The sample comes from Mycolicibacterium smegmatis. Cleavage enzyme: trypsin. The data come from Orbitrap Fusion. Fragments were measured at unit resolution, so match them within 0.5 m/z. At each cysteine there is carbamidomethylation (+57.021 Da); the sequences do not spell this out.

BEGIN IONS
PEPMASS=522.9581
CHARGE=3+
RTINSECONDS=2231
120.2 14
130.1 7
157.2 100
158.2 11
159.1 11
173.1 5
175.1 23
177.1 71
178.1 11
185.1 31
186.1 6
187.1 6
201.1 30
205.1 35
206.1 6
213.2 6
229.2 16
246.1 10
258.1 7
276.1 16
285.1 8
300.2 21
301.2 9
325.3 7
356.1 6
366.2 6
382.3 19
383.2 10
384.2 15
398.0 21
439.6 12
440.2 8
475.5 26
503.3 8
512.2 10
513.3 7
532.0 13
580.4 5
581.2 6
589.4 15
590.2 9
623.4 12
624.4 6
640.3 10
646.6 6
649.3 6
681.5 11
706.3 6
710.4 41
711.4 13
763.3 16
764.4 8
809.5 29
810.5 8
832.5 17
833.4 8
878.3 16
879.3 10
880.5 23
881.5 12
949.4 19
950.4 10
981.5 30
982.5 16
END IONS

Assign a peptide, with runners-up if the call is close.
{"AIGSGTVTAVSTPIHR": 0.99}

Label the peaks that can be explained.
157.2 (a2) | 710.4 (y6) | 185.1 (b2) | 981.5 (y9) | 809.5 (y7) | 175.1 (y1) | 880.5 (y8) | 982.5 (y9 M+1) | 532.0 (y10-H2O++) | 711.4 (y6 M+1) | 623.4 (y5) | 881.5 (y8 M+1) | 810.5 (y7 M+1) | 624.4 (y5 M+1) | 213.2 (y3++)

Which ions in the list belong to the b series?
b2.